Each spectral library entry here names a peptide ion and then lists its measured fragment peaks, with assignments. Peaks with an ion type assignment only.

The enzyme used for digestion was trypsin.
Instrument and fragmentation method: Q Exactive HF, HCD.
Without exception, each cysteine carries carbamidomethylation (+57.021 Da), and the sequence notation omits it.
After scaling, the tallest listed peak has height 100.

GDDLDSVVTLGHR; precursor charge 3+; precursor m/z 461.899
{110.071, 14} (immonium H)
{112.087, 4} (immonium R-NH3)
{145.060, 48} (a2)
{158.092, 8} (y1-NH3)
{159.112, 25} (int. SV-CO)
{173.055, 71} (b2)
{173.127, 6} (int. VT-CO)
{175.071, 10} (int. DS-CO)
{175.118, 53} (y1)
{183.112, 12} (int. VT-H2O)
{185.055, 13} (int. DS-H2O)
{187.107, 17} (int. SV)
{195.086, 9} (int. GH)
{201.122, 86} (int. VT)
{203.065, 24} (int. DS)
{229.117, 42} (int. DL)
{231.060, 15} (int. DD)
{241.645, 5} (y4++)
{270.071, 10} (b3-H2O)
{284.123, 33} (int. DSV-H2O)
{288.081, 35} (b3)
{292.167, 7} (y5++)
{295.151, 6} (y2-NH3)
{298.138, 10} (int. LDS-H2O)
{302.133, 16} (int. DSV)
{312.177, 9} (y2)
{316.149, 9} (int. LDS)
{341.702, 10} (y6++)
{344.144, 11} (int. DDL)
{352.172, 9} (y3-NH3)
{369.198, 56} (y3)
{431.175, 5} (int. DLDS)
{482.281, 38} (y4)
{565.319, 5} (y5-H2O)
{566.303, 6} (y5-NH3)
{583.329, 100} (y5)
{664.386, 8} (y6-H2O)
{665.374, 6} (y6-NH3)
{682.396, 91} (y6)
{781.465, 15} (y7)
{868.495, 17} (y8)
{983.522, 16} (y9)
Confidence: 0.99

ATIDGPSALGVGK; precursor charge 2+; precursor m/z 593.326
{129.102, 59} (y1-H2O)
{130.086, 18} (y1-NH3)
{145.097, 83} (a2)
{147.112, 32} (y1)
{155.081, 37} (b2-H2O)
{157.133, 34} (int. AL-CO)
{173.091, 93} (b2)
{185.092, 13} (int. PS)
{185.127, 28} (int. AL)
{186.123, 23} (y2-H2O)
{187.107, 17} (y2-NH3)
{187.143, 86} (int. TI-CO)
{197.128, 19} (int. TI-H2O)
{201.123, 32} (int. ID-CO)
{204.134, 97} (y2)
{215.138, 34} (int. TI)
{229.117, 32} (int. ID)
{242.149, 15} (int. ALG)
{268.164, 45} (b3-H2O)
{303.201, 20} (y3)
{330.165, 13} (int. TID)
{360.223, 80} (y4)
{364.717, 15} (y8++)
{426.235, 13} (int. PSALG)
{473.307, 36} (y5)
{544.345, 21} (y6)
{631.377, 13} (y7)
{728.427, 47} (y8)
{785.448, 89} (y9)
{882.461, 18} (y10-H2O)
{900.475, 100} (y10)
{1013.559, 20} (y11)
Confidence: 0.99

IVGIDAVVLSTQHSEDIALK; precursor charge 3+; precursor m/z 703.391
{101.071, 3} (immonium Q)
{110.071, 7} (immonium H)
{129.102, 15} (y1-H2O)
{130.086, 10} (y1-NH3)
{143.117, 23} (int. GI-CO)
{147.112, 17} (y1)
{159.076, 3} (int. DA-CO)
{171.112, 14} (int. GI)
{171.148, 3} (int. VV-CO)
{185.164, 100} (a2)
{187.070, 9} (int. DA)
{199.143, 3} (int. VV)
{201.122, 4} (int. LS)
{213.159, 34} (b2)
{229.117, 3} (int. ID)
{242.185, 3} (a3)
{260.195, 10} (y2)
{270.180, 29} (b3)
{286.138, 36} (int. GID)
{300.154, 4} (int. IDA)
{331.232, 8} (y3)
{357.175, 18} (int. GIDA)
{385.207, 9} (int. VGID)
{399.223, 3} (int. IDAV)
{444.316, 7} (y4)
{614.811, 4} (y11++)
{671.351, 5} (y12++)
{720.884, 7} (y13++)
{775.417, 6} (y7)
{863.453, 4} (y16++)
{912.474, 8} (y8)
{948.499, 5} (y18++)
{1023.505, 2} (y9-NH3)
{1141.581, 5} (y10)
{1228.612, 14} (y11)
{1341.696, 12} (y12)
{1440.764, 8} (y13)
Confidence: 0.99

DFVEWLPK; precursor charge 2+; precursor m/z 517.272
{101.107, 2} (immonium K)
{102.055, 5} (immonium E)
{120.081, 39} (immonium F)
{129.102, 15} (y1-H2O)
{130.086, 5} (y1-NH3)
{147.112, 14} (y1)
{159.091, 17} (immonium W)
{183.148, 2} (int. LP-CO)
{201.122, 6} (int. VE-CO)
{211.143, 1} (int. LP)
{219.149, 4} (int. FV-CO)
{226.154, 9} (y2-H2O)
{229.117, 10} (int. VE)
{235.107, 100} (a2)
{244.165, 68} (y2)
{245.093, 3} (b2-H2O)
{247.143, 1} (int. FV)
{263.101, 22} (b2)
{272.175, 4} (int. WL-CO)
{288.133, 2} (int. EW-CO)
{298.116, 2} (int. EW-H2O)
{300.170, 1} (int. WL)
{316.128, 6} (int. EW)
{357.247, 7} (y3)
{362.171, 2} (b3)
{415.196, 15} (int. VEW)
{528.280, 2} (int. VEWL)
{543.326, 6} (y4)
{654.355, 2} (y5-H2O)
{672.369, 10} (y5)
{771.438, 12} (y6)
Confidence: 0.99

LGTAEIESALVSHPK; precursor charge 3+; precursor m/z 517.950
{102.055, 59} (immonium E)
{110.071, 48} (immonium H)
{129.102, 38} (y1-H2O)
{130.086, 21} (y1-NH3)
{131.081, 21} (int. GT-CO)
{141.065, 12} (int. GT-H2O)
{143.117, 94} (a2)
{145.097, 17} (int. TA-CO)
{147.112, 42} (y1)
{155.081, 13} (int. TA-H2O)
{157.133, 19} (int. AL-CO)
{159.076, 23} (int. GT)
{171.112, 87} (b2)
{173.091, 52} (int. TA)
{185.128, 13} (int. AL)
{197.104, 11} (int. SH-CO)
{201.086, 68} (int. AE)
{215.138, 25} (int. EI-CO)
{225.097, 18} (int. SH)
{226.154, 24} (y2-H2O)
{235.120, 11} (int. HP)
{243.132, 16} (int. EI)
{244.165, 100} (y2)
{254.149, 15} (b3-H2O)
{272.159, 18} (b3)
{302.134, 21} (int. TAE)
{306.155, 16} (int. VSH-H2O)
{314.170, 20} (int. AEI)
{324.165, 24} (int. VSH)
{340.707, 10} (y6++)
{359.155, 22} (int. GTAE)
{381.222, 22} (y3)
{454.227, 23} (b5-H2O)
{468.254, 57} (y4)
{567.322, 92} (y5)
{680.407, 48} (y6)
{751.444, 21} (y7)
{838.474, 47} (y8)
{967.516, 39} (y9)
{1080.598, 12} (y10)
Confidence: 0.99

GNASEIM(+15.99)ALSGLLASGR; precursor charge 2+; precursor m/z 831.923
{102.055, 21} (immonium E)
{158.092, 20} (y1-NH3)
{172.071, 61} (b2)
{175.118, 48} (y1)
{232.139, 20} (y2)
{243.109, 42} (b3)
{319.171, 38} (y3)
{390.208, 47} (y4)
{441.171, 24} (b5-H2O)
{503.296, 27} (y5)
{673.397, 44} (y7)
{760.428, 100} (y8)
{873.512, 63} (y9)
{944.550, 79} (y10)
{1027.586, 65} (y11-CH4SO)
{1091.583, 51} (y11)
{1140.669, 35} (y12-CH4SO)
{1204.668, 20} (y12)
Confidence: 0.99